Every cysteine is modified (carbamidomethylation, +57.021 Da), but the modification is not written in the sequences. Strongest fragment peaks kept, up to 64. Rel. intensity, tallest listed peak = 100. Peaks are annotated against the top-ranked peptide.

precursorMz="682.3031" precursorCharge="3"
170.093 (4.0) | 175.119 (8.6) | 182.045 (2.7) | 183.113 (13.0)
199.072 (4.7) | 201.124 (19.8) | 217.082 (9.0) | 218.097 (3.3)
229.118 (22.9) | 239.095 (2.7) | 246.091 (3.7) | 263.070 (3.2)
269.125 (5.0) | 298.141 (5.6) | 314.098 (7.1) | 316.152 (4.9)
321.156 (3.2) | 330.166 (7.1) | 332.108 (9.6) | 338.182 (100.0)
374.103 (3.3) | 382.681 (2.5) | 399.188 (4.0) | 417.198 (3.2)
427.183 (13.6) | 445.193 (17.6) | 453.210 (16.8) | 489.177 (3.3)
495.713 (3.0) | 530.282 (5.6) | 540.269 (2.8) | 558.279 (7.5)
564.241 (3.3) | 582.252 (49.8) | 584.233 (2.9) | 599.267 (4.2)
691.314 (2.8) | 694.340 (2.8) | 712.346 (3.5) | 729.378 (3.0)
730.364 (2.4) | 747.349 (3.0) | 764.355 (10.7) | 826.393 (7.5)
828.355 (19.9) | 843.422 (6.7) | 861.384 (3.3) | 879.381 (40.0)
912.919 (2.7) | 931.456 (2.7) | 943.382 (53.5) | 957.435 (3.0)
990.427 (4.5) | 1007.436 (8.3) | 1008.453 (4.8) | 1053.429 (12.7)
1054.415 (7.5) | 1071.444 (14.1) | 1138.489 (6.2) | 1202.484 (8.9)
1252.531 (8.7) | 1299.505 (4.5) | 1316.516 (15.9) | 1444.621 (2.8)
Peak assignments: 175.12: y1 | 338.18: y2 | 453.21: y3 | 582.25: y4 | 828.36: y6 | 943.38: y7 | 1071.44: y8 | 1202.48: y9 | 1316.52: y10 | 229.12: b2 | 316.15: b3 | 445.19: b4 | 558.28: b5 | 729.38: b6 | 843.42: b7 | 321.16: y2-NH3 | 564.24: y4-H2O | 764.36: y6-CH4SO | 879.38: y7-CH4SO | 1007.44: y8-CH4SO | 1053.43: y8-H2O | 1054.42: y8-NH3 | 1138.49: y9-CH4SO | 1252.53: y10-CH4SO | 1299.51: y10-NH3 | 298.14: b3-H2O | 427.18: b4-H2O | 540.27: b5-H2O | 712.35: b6-NH3 | 826.39: b7-NH3 | 957.44: b8-NH3 | 201.12: a2 | 417.20: a4 | 530.28: a5 | 199.07: int(SE-H2O) | 217.08: int(SE) | 218.10: int(NM-CO) | 246.09: int(NM) | 263.07: int(DM[Oxidation]) | 314.10: int(DSE-H2O) | 330.17: int(SEL) | 332.11: int(DSE) | 489.18: int(NMQD) | 1008.45: y8-CH4SO isotope
Sequence: LDSELK[Carbamyl]NMQDM[Oxidation]VEDYR (prob. 0.90)
Modified residues: carbamylation on K6 and oxidation on M11
Matched intensity: 89%
Bond coverage: 13 of 15

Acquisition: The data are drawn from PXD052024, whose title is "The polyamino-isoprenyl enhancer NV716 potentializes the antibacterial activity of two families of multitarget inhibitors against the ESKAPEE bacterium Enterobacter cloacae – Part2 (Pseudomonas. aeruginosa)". The origin of the sample is Pseudomonas aeruginosa BWHPSA046. Sample conditions: strain: PAO1; material: total cell lysate; extract: streptavidin enrichment of desthiobiotin-clicked proteins. Proteins were proteolysed with trypsin. Measured on Q Exactive Plus. Processing: isotope clusters collapsed and converted to charge 1; other peaks left as measured.